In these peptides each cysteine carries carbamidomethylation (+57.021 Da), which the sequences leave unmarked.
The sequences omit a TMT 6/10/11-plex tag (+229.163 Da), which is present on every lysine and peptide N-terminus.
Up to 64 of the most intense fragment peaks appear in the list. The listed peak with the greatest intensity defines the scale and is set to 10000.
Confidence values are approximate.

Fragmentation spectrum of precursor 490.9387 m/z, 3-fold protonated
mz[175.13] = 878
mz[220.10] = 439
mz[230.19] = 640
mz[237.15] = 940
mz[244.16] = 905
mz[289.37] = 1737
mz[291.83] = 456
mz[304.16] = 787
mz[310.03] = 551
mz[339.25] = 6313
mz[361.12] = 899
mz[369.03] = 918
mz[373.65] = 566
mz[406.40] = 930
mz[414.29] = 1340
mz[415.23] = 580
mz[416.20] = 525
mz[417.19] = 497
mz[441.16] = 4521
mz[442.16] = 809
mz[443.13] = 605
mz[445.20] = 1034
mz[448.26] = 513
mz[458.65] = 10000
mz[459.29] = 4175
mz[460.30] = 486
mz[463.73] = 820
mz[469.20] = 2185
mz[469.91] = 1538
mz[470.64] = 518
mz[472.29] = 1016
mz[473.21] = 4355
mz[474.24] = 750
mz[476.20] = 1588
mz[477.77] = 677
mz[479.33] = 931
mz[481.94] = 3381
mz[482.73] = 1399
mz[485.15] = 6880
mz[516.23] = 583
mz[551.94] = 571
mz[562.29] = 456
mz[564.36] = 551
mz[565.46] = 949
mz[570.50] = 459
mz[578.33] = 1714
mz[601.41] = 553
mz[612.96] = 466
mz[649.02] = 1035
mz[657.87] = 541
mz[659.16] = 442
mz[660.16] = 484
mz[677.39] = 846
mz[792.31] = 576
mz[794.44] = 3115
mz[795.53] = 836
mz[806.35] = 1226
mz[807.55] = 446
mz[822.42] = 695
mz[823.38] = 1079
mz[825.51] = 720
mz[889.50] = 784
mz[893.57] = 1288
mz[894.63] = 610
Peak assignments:
  175.13 y1 +R
  304.16 y2 +E
  441.16 y3 +H
  578.33 y4 +H
  677.39 y5 +V
  339.25 y5++
  792.31 y6 +D
  889.50 y7 +P
  445.20 y7++
  414.29 b2 +AL
  794.44 b6
  893.57 b7 +V
  649.02 b10++ +HHE
  564.36 b4-H2O
  442.16 y3 isotope
  795.53 b6 isotope
  894.63 b7 isotope
Peptide call: ALAPPDVHHER - 99%
Mods: only the fixed ones
Formula: C62[13C]4H104N19[15N]O18
Calculated mass: 1469.7942 Da
Precursor error: +0.0 ppm
Share of listed intensity explained: 30%
Cleavages seen: 8 of 10
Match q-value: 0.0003
Species: Homo sapiens
Order not fixed by the main ion series: A1-L2, A3-P4

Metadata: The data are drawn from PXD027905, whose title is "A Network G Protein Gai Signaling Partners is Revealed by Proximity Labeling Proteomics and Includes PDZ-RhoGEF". The origin of the sample is Homo sapiens. The enzyme used for digestion was trypsin. The fragmentation method was CID, and the measurements were made on Orbitrap Fusion. MS2 resolution: low (0.5 m/z tolerance).